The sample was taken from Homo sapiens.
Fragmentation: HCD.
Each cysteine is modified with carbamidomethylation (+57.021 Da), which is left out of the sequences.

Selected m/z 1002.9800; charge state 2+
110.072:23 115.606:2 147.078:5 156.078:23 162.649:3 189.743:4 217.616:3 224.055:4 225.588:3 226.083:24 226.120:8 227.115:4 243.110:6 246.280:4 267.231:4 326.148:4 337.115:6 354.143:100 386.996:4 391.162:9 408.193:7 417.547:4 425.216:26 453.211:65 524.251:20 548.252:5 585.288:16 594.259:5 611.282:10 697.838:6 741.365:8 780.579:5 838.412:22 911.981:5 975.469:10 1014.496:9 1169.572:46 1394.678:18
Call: [Gln->pyro-Glu]-QNQVASPQPPHPGEITNAH
Conf.: very high, 99%
Explained intensity: 84%; Source protein: SURP and G-patch domain-containing protein 1 (SUGP1, Q8IWZ8); Position in protein: 56-74
Fragment ions:
110.072 23 immonium H
115.606 2 ?
147.078 5 ?
156.078 23 y1
162.649 3 ?
189.743 4 ?
217.616 3 ?
224.055 4 ?
225.588 3 ?
226.083 24 b2
226.120 8 internal-PQ
227.115 4 y2
243.110 6 internal-NQ
246.280 4 ?
267.231 4 ?
326.148 4 a3
337.115 6 b3-NH3
354.143 100 b3
386.996 4 ?
391.162 9 ?
408.193 7 ?
417.547 4 ?
425.216 26 a4
453.211 65 b4
524.251 20 b5
548.252 5 ?
585.288 16 y11^2+
594.259 5 b6-NH3
611.282 10 b6
697.838 6 ?
741.365 8 y7
780.579 5 ?
838.412 22 y8
911.981 5 ?
975.469 10 y9
1014.496 9 ?
1169.572 46 y11
1394.678 18 y13